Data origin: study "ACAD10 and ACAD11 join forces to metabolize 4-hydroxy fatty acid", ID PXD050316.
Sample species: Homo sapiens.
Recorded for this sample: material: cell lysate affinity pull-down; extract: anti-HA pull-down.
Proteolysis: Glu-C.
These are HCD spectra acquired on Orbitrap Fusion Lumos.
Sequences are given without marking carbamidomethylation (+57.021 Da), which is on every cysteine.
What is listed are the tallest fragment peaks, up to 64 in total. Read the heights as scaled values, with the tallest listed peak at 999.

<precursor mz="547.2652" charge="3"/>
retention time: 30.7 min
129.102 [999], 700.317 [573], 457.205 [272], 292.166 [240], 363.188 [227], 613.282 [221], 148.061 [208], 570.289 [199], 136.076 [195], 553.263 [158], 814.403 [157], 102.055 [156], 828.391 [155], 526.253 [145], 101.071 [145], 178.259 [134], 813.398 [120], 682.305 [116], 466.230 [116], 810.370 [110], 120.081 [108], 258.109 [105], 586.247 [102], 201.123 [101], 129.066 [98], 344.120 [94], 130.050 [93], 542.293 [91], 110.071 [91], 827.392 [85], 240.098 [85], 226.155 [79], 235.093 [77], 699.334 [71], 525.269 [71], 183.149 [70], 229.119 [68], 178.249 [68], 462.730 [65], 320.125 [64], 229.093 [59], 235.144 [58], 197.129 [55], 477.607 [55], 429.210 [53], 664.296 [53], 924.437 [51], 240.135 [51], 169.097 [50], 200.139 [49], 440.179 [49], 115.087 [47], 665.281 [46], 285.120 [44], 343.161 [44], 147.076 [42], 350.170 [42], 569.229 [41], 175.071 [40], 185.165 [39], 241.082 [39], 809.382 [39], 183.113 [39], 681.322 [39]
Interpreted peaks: immonium Q at 101.071, immonium E at 102.055, y1-H2O at 130.050, immonium Y at 136.076, internal-SS-CO at 147.076, y1 at 148.061, internal-SS at 175.071, a2 at 201.123, internal-NN at 229.093, b2 at 229.119, y2 at 235.093, internal-EQ-H2O at 240.098, internal-EQ at 258.109, internal-YK at 292.166, b3 at 343.161, internal-DNN at 344.120, y3 at 363.188, a4 at 429.210, b4-NH3 at 440.179, b4 at 457.205, internal-SSYK at 466.230, y4 at 526.253, a5 at 542.293, b5-NH3 at 553.263, b5 at 570.289, y5 at 613.282, b6-H2O at 681.322, b6-NH3 at 682.305, b6 at 699.334, y6 at 700.317, b7-H2O at 809.382, b7-NH3 at 810.370, y7 at 813.398, b7 at 827.392, y8-NH3 at 924.437
Sequences that fit:
#1 IDNNIEQISSYKSE (0.99)
Calculated mass: 1638.7737 Da
Precursor error: +0.0 ppm
Explained intensity: 60%
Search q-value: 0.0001
Observed mass: 1638.774 Da